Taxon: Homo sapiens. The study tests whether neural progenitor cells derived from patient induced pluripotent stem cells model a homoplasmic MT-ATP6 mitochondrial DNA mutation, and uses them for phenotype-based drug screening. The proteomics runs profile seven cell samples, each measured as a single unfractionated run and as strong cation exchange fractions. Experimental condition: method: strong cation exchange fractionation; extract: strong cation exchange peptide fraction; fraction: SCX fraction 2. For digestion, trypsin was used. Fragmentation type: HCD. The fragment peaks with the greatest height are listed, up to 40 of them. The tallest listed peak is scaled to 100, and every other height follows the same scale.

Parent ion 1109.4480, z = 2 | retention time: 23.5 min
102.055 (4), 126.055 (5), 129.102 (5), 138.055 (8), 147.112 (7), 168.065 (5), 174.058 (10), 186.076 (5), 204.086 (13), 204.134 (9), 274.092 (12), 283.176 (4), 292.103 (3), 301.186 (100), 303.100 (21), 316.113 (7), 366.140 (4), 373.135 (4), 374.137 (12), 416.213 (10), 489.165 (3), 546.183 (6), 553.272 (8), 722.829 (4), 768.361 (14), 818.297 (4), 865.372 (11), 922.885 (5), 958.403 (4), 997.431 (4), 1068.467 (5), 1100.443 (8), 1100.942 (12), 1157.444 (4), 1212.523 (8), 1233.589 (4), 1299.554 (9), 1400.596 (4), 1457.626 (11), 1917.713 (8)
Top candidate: [+43.0058]-MEANGSQGTSGSANDSQHDPGK, 90%
Mods: carbamylation on the N-terminus; Formula: C84H132N30O39S; Calculated mass: 2216.8989 Da; Precursor error: -7.9 ppm; Intensity explained: 62%; Cleavages seen: 13 of 21; Organism: Homo sapiens; Neutral mass: 2216.881 Da; Stretches of unproven order: M1-N4, G5-Q7, G11-S12, N14-D15, S16-Q17
Ion assignments: y3 (301.186) | y7 (768.361) | precursor-NH3++ (1100.942) | y15 (1457.626) | y18++ (865.372) | y4 (416.213) | y13 (1299.554) | y2 (204.134) | b19 (1917.713) | y12 (1212.523) | y5 (553.272) | precursor-H2O++ (1100.443) | y1 (147.112) | y10 (1068.467) | y1-H2O (129.102) | immonium E (102.055) | y14 (1400.596) | y9 (997.431) | y3-H2O (283.176)